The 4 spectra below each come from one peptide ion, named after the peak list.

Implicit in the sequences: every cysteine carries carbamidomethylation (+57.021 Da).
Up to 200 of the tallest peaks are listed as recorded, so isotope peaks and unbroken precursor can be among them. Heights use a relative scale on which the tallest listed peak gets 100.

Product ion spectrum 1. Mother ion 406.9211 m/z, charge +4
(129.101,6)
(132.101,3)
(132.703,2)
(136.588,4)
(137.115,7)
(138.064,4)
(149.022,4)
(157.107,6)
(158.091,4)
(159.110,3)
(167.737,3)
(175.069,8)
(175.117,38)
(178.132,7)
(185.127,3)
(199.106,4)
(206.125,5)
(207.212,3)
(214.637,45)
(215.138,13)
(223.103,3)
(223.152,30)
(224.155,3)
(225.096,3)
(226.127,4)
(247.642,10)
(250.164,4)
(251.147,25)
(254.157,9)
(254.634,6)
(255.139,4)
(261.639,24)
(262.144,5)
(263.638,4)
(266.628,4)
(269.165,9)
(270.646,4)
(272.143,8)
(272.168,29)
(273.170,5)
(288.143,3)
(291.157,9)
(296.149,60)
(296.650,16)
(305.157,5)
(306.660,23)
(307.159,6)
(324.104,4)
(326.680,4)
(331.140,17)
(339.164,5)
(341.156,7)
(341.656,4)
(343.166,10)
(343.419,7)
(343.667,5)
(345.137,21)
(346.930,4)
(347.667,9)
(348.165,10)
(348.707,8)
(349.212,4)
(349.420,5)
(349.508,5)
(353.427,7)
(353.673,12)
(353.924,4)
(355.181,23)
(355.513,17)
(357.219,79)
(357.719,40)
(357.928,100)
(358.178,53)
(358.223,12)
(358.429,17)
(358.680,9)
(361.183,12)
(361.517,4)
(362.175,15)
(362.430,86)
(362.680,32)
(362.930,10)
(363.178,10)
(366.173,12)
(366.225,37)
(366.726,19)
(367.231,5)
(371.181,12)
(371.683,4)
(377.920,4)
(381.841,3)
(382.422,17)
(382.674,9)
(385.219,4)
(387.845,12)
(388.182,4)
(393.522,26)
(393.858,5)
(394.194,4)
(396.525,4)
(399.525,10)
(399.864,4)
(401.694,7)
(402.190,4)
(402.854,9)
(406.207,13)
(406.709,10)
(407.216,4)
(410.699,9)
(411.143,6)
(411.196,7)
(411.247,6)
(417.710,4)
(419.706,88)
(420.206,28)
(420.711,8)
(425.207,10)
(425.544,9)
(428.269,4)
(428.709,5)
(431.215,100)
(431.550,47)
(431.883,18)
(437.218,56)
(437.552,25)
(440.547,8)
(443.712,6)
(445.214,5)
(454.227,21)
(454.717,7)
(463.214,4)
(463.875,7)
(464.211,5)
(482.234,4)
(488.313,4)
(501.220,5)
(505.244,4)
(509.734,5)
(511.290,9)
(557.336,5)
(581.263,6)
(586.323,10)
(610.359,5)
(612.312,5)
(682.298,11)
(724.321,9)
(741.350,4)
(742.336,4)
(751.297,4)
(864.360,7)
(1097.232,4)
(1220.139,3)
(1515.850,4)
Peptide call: HLDRS(ph)PES(ph)DRPR
Confidence in the match: very strong
Modified residues: phosphorylation on S5 and phosphorylation on S8
Precursor error: -0.2 ppm
Matched intensity: 29%
Order not fixed by the main ion series: H1-L2, P6-D9
Fragment ions:
419.706: y7-H3PO4²⁺
296.149: b5-H3PO4²⁺
214.637: y3²⁺
175.117: y1
223.152: a2
272.168: y2
420.206: y7-H3PO4²⁺ iso1
251.147: b2
261.639: b4²⁺
306.660: y5-H3PO4²⁺
345.137: b5²⁺
382.422: precursor-H3PO4⁴⁺
296.650: b5-H3PO4²⁺ iso1
215.138: y3²⁺ iso1
371.181: y6-H3PO4²⁺
366.173: b3
348.165: b3-H2O
254.157: y2-H2O
382.674: precursor-H3PO4⁴⁺ iso1
420.711: y7-H3PO4²⁺ iso2
157.107: y1-H2O
307.159: y5-H3PO4²⁺ iso1
262.144: b4²⁺ iso1
206.125: y3-NH3²⁺
612.312: y5-H3PO4
273.170: y2 iso1
741.350: y6-H3PO4
158.091: y1-NH3
505.244: b4-NH3
385.219: int. LDR
136.588: y2²⁺
428.269: y3
263.638: y4-NH3²⁺
255.139: y2-NH3
371.683: y6-H3PO4²⁺ iso1
224.155: a2 iso1

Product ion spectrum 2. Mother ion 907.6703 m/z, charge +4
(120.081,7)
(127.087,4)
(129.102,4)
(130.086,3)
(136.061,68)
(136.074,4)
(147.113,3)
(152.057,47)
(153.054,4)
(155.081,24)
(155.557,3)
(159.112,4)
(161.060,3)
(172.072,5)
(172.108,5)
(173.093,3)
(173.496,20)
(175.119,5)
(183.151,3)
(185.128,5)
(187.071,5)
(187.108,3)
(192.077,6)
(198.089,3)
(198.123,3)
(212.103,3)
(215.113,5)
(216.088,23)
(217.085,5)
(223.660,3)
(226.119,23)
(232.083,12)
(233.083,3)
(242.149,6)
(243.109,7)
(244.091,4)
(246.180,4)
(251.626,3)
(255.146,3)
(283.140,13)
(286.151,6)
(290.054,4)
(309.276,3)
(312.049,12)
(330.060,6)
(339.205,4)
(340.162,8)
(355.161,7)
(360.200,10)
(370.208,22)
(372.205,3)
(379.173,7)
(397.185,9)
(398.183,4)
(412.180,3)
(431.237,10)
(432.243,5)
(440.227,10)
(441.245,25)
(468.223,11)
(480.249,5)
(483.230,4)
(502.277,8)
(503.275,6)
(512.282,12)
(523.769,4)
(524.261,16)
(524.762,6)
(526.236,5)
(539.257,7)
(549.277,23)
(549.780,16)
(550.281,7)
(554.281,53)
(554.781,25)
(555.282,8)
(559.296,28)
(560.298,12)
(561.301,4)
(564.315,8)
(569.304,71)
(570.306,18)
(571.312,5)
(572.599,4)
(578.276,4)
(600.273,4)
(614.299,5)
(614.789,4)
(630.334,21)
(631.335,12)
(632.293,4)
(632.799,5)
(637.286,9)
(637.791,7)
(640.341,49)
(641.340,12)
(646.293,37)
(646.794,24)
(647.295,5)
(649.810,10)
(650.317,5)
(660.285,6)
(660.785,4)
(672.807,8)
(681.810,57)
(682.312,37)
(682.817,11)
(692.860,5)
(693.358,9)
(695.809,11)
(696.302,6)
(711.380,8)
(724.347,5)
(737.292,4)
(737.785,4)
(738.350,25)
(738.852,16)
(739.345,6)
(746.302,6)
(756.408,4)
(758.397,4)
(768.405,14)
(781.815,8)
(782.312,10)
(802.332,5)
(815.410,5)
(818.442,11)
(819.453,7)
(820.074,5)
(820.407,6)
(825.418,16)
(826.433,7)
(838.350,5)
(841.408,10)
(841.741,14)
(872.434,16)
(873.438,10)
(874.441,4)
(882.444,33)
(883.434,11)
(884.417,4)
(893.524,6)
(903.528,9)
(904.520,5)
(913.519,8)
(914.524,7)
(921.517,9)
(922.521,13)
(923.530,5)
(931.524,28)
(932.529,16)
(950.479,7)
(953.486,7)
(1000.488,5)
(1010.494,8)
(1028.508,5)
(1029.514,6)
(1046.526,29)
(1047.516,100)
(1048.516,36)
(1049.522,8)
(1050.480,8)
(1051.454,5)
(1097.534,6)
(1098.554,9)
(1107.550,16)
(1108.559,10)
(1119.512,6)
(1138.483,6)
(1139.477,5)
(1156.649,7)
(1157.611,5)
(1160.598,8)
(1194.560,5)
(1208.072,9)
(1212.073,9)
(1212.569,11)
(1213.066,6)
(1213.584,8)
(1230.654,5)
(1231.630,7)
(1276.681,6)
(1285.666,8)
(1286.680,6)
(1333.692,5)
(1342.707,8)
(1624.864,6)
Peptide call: ESPR(+10)PLQLPGAEGPAIS(ph)DGEEGGGEPGAGGGAAGAAGAGR(+10)
Confidence in the match: very strong
Modified residues: a heavy SILAC label on R4, phosphorylation on S17 and a heavy SILAC label on R40
Precursor error: +0.5 ppm
Matched intensity: 36%
Order not fixed by the main ion series: E1-S2, P3-R4, P5-Q7, P9-A11, P14-E25, G37-A38
Fragment ions:
569.304: y7
554.281: y15²⁺
640.341: y8
882.444: y12
559.296: b5-H2O
931.524: b8
554.781: y15²⁺ iso1
441.245: y5
226.119: int. PGA
370.208: y4
570.306: y7 iso1
1107.550: y15
932.529: b8 iso1
825.418: y11
768.405: y10
283.140: int. PGAG
512.282: y6
641.340: y8 iso1
560.298: b5-H2O iso1
818.442: b7
883.434: y12 iso1
1212.569: b25-H3PO4²⁺ iso1
1108.559: y15 iso1
397.185: int. PGAGGG
903.528: a8
1212.073: b25-H3PO4²⁺
1285.666: b12
1010.494: y14
340.162: int. PGAGG
555.282: y15²⁺ iso2
711.380: y9
1342.707: b13
1213.584: b25-H3PO4²⁺ iso3
913.519: b8-H2O
355.161: int. PGAE
243.109: int. GAGG
1156.649: b11
819.453: b7 iso1
826.433: y11 iso1
914.524: b8-H2O iso1
953.486: y13
242.149: y2
1286.680: b12 iso1
1213.066: b25-H3PO4²⁺ iso2
480.249: b4
185.128: y1
217.085: b2
904.520: a8 iso1
172.072: int. GGG
571.312: y7 iso2
398.183: int. PGAGGG iso1
244.091: int. EGG
561.301: b5-H2O iso2
339.205: int. PLQ
412.180: int. PGAEG

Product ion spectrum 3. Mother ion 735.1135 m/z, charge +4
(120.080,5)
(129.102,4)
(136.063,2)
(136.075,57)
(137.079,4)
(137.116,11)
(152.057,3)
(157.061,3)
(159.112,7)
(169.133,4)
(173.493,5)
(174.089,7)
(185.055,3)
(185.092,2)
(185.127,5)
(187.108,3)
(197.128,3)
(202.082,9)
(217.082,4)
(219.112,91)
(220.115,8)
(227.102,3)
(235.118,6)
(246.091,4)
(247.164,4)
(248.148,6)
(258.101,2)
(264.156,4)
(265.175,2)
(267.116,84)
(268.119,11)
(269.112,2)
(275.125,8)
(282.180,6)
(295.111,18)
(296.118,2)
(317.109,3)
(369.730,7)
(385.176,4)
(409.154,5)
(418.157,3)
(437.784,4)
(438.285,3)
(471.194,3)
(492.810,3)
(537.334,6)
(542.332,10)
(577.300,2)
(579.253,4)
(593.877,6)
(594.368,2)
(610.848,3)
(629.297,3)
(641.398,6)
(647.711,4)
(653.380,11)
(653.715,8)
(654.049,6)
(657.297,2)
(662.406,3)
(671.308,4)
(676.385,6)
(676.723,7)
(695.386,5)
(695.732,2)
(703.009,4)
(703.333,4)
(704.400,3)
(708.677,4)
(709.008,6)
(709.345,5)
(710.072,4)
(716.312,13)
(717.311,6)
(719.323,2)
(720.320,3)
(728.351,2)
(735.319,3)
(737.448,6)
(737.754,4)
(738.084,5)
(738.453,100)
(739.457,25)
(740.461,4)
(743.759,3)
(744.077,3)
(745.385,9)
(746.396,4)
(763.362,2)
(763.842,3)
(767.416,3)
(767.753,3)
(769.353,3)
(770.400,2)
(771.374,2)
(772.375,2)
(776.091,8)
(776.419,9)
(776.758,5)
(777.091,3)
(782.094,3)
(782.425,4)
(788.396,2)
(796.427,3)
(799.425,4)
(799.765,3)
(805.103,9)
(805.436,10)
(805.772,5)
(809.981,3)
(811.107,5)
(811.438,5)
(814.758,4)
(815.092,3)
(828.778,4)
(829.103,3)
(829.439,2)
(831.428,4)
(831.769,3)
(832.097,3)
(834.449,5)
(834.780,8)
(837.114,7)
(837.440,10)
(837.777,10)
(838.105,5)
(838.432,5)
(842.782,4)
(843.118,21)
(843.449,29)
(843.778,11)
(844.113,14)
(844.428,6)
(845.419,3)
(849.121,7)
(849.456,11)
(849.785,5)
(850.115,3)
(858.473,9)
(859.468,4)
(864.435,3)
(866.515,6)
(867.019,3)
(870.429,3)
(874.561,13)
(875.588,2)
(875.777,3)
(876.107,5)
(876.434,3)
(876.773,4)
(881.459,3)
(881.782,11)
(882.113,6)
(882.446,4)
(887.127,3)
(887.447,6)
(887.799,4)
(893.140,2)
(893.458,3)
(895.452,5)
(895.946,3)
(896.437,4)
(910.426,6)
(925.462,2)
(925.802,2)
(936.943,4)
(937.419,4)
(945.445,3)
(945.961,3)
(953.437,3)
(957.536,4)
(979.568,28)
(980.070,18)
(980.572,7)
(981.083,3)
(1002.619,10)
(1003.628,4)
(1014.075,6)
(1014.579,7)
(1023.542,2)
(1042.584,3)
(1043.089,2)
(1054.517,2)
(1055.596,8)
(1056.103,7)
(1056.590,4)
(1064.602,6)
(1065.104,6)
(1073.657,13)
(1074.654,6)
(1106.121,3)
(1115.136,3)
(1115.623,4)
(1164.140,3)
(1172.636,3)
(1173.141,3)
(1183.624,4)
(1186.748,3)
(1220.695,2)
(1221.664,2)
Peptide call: YMNSDTTS(ph)PELR(+10)EHLAQK(+8)PVFLPR(+10)
Confidence in the match: strong
Modified residues: phosphorylation on S8, a heavy SILAC label on R12, a heavy SILAC label on K18 and a heavy SILAC label on R24
Precursor error: -0.0 ppm
Matched intensity: 46%
Order not fixed by the main ion series: D5-S8, P9-E10, R12-E13, F21-L22
Fragment ions:
738.453: y6
267.116: a2
136.075: imm Y
979.568: y16²⁺
739.457: y6 iso1
980.070: y16²⁺ iso1
295.111: b2
1073.657: y9
874.561: y7
653.380: y16³⁺
268.119: a2 iso1
881.782: y22³⁺
1002.619: y8
542.332: y4
202.082: int. NS
653.715: y16³⁺ iso1
369.730: y6²⁺
174.089: int. NS-CO
1014.579: y17-H3PO4²⁺ iso1
980.572: y16²⁺ iso2
882.113: y22³⁺ iso1
1064.602: y18-H3PO4²⁺
282.180: y2
1074.654: y9 iso1
866.515: y14²⁺
1014.075: y17-H3PO4²⁺
1065.104: y18-H3PO4²⁺ iso1
537.334: y9²⁺
641.398: y5
654.049: y16³⁺ iso2
593.877: y10²⁺
120.080: imm F
409.154: b3
185.127: y1
137.079: imm Y iso1
882.446: y22³⁺ iso2
1115.623: y19-H3PO4²⁺ iso1
246.091: int. MN
437.784: y7²⁺
740.461: y6 iso2
1003.628: y8 iso1
217.082: int. DT
814.758: y20³⁺
169.133: int. PV-CO
1186.748: y10
438.285: y7²⁺ iso1
867.019: y14²⁺ iso1
1172.636: y20-H3PO4²⁺
809.981: y13²⁺
1115.136: y19-H3PO4²⁺
227.102: int. PE
662.406: y11²⁺
317.109: int. NSD
1173.141: y20-H3PO4²⁺ iso1
197.128: int. PV
418.157: int. NSDT
815.092: y20³⁺ iso1
981.083: y16²⁺ iso3
925.802: y23³⁺ iso1
925.462: y23³⁺
296.118: b2 iso1
265.175: int. QK(+8)

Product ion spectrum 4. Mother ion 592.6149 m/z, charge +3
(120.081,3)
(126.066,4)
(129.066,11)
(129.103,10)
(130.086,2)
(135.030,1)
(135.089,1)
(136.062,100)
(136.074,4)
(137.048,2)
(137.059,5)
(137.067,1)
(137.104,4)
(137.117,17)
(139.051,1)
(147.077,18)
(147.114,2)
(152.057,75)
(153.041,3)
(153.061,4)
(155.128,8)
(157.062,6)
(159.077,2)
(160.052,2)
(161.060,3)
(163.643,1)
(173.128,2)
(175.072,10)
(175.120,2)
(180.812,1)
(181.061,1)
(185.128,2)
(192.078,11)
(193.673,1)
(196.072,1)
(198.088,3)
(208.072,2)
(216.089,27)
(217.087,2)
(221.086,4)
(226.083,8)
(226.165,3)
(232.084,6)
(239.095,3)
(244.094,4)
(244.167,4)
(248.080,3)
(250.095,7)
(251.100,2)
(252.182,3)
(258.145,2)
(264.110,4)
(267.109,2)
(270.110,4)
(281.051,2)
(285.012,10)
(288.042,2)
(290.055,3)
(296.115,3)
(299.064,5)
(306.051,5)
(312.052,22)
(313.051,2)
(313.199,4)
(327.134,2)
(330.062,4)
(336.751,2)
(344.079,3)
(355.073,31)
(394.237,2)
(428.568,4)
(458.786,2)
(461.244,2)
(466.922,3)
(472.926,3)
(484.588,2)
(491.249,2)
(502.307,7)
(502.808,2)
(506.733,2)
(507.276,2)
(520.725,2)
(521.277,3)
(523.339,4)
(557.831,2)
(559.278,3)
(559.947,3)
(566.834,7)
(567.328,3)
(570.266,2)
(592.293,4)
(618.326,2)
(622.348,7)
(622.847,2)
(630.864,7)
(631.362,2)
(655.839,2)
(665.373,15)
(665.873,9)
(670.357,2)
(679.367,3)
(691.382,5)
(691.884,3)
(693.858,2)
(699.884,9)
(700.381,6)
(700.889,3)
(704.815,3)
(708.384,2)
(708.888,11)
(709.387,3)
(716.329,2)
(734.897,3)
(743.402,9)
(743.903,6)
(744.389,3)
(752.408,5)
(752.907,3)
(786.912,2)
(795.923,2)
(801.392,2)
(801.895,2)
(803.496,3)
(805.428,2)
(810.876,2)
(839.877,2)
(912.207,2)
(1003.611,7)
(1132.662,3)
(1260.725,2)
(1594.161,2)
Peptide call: SSSSS(ph)QESLNR(+10)PLSAK(+8)
Confidence in the match: strong
Other contenders: SSSS(ph)SQESLNR(+10)PLSAK(+8) [very weak]
Localization is not certain.
Modified residues: phosphorylation on S5, a heavy SILAC label on R11 and a heavy SILAC label on K16
Precursor error: +0.6 ppm
Matched intensity: 25%
Order not fixed by the main ion series: S3-S5, N10-R11, P12-L13
Fragment ions under the best match:
147.077: a2
137.117: y1-H2O
665.373: y12-H3PO4²⁺
708.888: y13-H3PO4²⁺
175.072: b2
665.873: y12-H3PO4²⁺ iso1
155.128: y1
566.834: y10²⁺
1003.611: y9
630.864: y11²⁺
502.307: y9²⁺
622.348: y11-NH3²⁺
157.062: b2-H2O
752.408: y14-H3PO4²⁺
523.339: y5
244.094: b3-H2O
313.199: y3
709.387: y13-H3PO4²⁺ iso1
752.907: y14-H3PO4²⁺ iso1
803.496: y7
1132.662: y10
559.947: precursor-H3PO4³⁺
567.328: y10²⁺ iso1
226.165: y2
622.847: y11-NH3²⁺ iso1
801.895: y14²⁺ iso1
801.392: y14²⁺
795.923: y15-H3PO4²⁺
557.831: y10-H2O²⁺
631.362: y11²⁺ iso1
502.808: y9²⁺ iso1
458.786: y8²⁺
1260.725: y11

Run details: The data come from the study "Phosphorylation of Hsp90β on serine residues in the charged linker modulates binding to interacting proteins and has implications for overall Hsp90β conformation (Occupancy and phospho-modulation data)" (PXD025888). Material from Homo sapiens was analysed. Hsp90β immunopurified, SDS-PAGE, trypsin/LysC digestion, SILAC heavy reference mixed 1:1; or miST digestion with TiO2 phosphopeptide enrichment. Orbitrap Fusion, nanoLC C18, PRM or DDA. Tandem mass spectra were obtained on Orbitrap Fusion.